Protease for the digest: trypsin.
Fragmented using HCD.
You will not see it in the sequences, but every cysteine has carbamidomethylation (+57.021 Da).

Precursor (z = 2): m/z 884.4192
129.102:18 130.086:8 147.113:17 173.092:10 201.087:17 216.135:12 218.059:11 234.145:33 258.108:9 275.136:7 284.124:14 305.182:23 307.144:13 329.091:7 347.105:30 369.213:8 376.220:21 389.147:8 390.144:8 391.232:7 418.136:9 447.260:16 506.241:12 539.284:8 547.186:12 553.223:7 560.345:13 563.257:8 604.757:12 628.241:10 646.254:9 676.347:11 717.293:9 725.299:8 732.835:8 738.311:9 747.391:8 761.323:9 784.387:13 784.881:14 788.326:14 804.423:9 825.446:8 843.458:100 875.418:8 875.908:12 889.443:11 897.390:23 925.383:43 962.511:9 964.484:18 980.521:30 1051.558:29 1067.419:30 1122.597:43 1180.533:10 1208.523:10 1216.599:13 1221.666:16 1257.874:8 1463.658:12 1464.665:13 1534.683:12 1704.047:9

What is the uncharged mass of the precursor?
Neutral mass = 2 × (m/z − 1.00728) = 1766.824 Da.

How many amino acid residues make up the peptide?
18 residues long.

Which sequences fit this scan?
AEGCEVAAHPADIAAASK 99%

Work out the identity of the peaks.
y1-H2O at 129.102, y1-NH3 at 130.086, y1 at 147.113, a2 at 173.092, b2 at 201.087, y2-H2O at 216.135, internal-GC at 218.059, y2 at 234.145, b3 at 258.108, internal-PAD at 284.124, y3 at 305.182, internal-EGC-H2O at 329.091, internal-EGC at 347.105, y4 at 376.220, internal-CEV at 389.147, a4 at 390.144, b4 at 418.136, y5 at 447.260, internal-PADIAA at 539.284, b5 at 547.186, y6 at 560.345, b12++ at 604.757, b6-H2O at 628.241, b6 at 646.254, b7 at 717.293, y16++ at 784.387, b8 at 788.326, y9-H2O at 825.446, y9 at 843.458, p-H2O++ at 875.418, p-NH3++ at 875.908, a9 at 897.390, b9 at 925.383, y10-H2O at 962.511, y10 at 980.521, y11 at 1051.558, y12 at 1122.597, b12 at 1208.523, y13 at 1221.666, b15 at 1463.658, b15 isotope at 1464.665, b16 at 1534.683

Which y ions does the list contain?
y1, y2, y3, y4, y5, y6, y9, y10, y11, y12, y13 and y16.

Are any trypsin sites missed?
No missed sites.

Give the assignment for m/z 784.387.
The ion at m/z 784.387 is y16++, corresponding to the last 16 residues (GCEVAAHPADIAAASK), charge 2+.